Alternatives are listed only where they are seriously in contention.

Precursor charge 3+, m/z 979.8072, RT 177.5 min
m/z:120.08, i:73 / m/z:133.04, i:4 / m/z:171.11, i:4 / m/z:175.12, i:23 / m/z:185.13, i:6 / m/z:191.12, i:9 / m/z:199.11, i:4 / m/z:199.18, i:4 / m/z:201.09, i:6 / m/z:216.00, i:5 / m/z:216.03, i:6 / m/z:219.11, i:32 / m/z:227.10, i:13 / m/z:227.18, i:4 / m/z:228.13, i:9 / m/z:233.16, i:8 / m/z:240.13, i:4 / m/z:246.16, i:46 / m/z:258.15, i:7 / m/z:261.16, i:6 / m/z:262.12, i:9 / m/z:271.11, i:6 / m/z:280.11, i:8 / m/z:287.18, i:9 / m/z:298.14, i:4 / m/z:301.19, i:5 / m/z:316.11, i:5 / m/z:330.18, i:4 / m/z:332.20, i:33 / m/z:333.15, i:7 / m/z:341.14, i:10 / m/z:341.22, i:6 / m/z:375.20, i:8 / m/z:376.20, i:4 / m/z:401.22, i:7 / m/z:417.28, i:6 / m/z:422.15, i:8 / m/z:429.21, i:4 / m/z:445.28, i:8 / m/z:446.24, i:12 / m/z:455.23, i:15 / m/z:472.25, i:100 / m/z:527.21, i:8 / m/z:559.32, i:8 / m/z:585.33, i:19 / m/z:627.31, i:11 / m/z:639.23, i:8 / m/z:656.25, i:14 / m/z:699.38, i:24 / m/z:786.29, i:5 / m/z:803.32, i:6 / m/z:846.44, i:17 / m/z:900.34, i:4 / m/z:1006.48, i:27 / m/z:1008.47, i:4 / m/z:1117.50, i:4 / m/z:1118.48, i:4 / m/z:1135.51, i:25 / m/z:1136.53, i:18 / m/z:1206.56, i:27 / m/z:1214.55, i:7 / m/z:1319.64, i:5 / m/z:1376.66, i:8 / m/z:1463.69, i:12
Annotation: F immonium = 120.08 | C(cam) immonium = 133.04 | int(GL) = 171.11 | y1 = 175.12 | int(AI) = 185.13 | a2 = 191.12 | int(PE-CO) = 199.11 | int(II-CO) = 199.18 | int(AE) = 201.09 | b2 = 219.11 | int(PE) = 227.10 | int(II) = 227.18 | int(IN) = 228.13 | int(FL-CO) = 233.16 | int(LSG-H2O) = 240.13 | y2 = 246.16 | int(LSG) = 258.15 | int(FL) = 261.16 | int(FN) = 262.12 | int(PEA) = 298.14 | int(GEE) = 316.11 | b3 = 332.20 | int(NPE) = 341.14 | int(IIN) = 341.22 | y3 = 375.20 | a4 = 417.28 | int(C[Carbamidomethyl]FN) = 422.15 | b4 = 445.28 | y4-NH3 = 455.23 | y4 = 472.25 | int(PENGE) = 527.21 | b5 = 559.32 | y5 = 585.33 | int(PENGEE) = 656.25 | y6 = 699.38 | y7 = 846.44 | y8 = 1006.48 | y9-H2O = 1117.50 | y9-NH3 = 1118.48 | y9 = 1135.51 | y10 = 1206.56 | b11 = 1214.55 | y11 = 1319.64 | y12 = 1376.66 | y13 = 1463.69
Assignment: FAIINPENGEEFLSGLAEC[Carbamidomethyl]FNLPEAR, secure, 99%
Chemical formula: C131H197N33O42S; Error: -0.6 ppm; Backbone bonds with an ion: 18 of 25; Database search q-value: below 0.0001; From protein: Acetate kinase (ackA, B4EZD9); Measured neutral mass: 2936.400 Da

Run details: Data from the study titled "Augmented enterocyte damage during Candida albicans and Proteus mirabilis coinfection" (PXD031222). Species in the dataset: Candida albicans and Proteus mirabilis HI4320. Recorded for this sample: strain: HI4320; medium: KBM cell culture medium; treatment: none (unconditioned medium); time: 5 h. The protease here was trypsin. The peptides were measured on Q Exactive HF.